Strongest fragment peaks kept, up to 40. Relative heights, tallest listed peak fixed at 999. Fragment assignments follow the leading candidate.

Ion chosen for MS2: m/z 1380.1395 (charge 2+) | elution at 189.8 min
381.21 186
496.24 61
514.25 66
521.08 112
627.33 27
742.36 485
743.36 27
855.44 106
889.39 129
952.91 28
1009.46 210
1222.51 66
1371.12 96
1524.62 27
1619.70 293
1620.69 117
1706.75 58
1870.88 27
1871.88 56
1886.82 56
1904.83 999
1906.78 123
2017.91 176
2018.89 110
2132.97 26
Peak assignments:
| m/z | ion |
|---|---|
| 381.21 | y3 |
| 496.24 | y4 |
| 889.39 | y7 |
| 1222.51 | y10 |
| 1619.70 | y13 |
| 1706.75 | y14 |
| 1904.83 | y16 |
| 952.91 | y16^2 |
| 2017.91 | y17 |
| 1009.46 | y17^2 |
| 2132.97 | y18 |
| 514.25 | b5 |
| 627.33 | b6 |
| 742.36 | b7 |
| 855.44 | b8 |
| 1870.88 | b17 |
| 1886.82 | y16-H2O |
| 1371.12 | parent-H2O^2 |
| 1871.88 | b17 13C |
Leading candidate: LAAEELDLPTSPYHFADTYEDYAK - high
Formula: C126H179N27O43
Mass error: -0.2 ppm
Matched intensity: 86%
Cleavages seen: 10 of 23
Protein match: Formate-dependent phosphoribosylglycinamide formyltransferase (purT, Q88MW1)
Location: 120-143
Protein's organism: Pseudomonas putida
Residues the ladder does not order: L1-E5, P9-T10, P12-H14, F15-D17, T18-E20, Y22-K24

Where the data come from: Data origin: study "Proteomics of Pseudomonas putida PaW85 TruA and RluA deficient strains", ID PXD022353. Sampled organism(s): Pseudomonas putida KT2440. Sample conditions: strain: PaW85 (KT2440 isogenic); material: whole cells; genotype: wild type; medium: M9 glucose + casamino acids; time: mid-log phase. Digestion of the proteins employed trypsin. Recorded on LTQ Orbitrap XL.